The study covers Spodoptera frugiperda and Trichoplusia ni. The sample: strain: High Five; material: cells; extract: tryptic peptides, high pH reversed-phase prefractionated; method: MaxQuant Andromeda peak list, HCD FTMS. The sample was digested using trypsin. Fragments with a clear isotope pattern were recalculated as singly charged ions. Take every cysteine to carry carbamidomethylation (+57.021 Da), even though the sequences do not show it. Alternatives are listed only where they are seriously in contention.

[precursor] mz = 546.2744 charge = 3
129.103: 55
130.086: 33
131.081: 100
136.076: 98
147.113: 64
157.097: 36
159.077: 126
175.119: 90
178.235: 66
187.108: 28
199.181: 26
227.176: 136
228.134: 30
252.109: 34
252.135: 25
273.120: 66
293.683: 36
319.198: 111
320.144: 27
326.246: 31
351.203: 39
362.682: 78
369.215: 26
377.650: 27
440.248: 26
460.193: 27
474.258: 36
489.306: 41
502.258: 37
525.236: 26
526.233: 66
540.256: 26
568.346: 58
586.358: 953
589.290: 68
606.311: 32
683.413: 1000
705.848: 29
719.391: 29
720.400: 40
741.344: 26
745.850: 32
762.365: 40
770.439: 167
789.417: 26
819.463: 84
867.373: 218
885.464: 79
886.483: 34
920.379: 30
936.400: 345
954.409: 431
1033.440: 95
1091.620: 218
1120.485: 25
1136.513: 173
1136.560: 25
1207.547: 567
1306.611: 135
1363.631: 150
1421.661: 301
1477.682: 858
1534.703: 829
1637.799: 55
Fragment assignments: y1 = 147.11 | y3 = 319.20 | y5 = 489.31 | y6 = 586.36 | y6++ = 293.68 | y7 = 683.41 | y8 = 770.44 | y9 = 885.46 | y14++ = 762.37 | b2 = 228.13 | b4 = 502.26 | b5 = 589.29 | b7 = 867.37 | b8 = 954.41 | b9++ = 526.23 | b14++ = 745.85 | y1-H2O = 129.10 | y1-NH3 = 130.09 | y6-H2O = 568.35 | b8-H2O = 936.40 | b9-H2O = 1033.44 | a4 = 474.26 | int(NH) = 252.11 | int(PPG) = 252.14 | int(PGLT) = 369.22 | int(PGLTA) = 440.25 | immonium Y = 136.08
ID: LNHHSYDSPPGLTAK, uncertain; alternatively INHHSYDSPPGLTAK, uncertain
Measured neutral mass: 1635.801 Da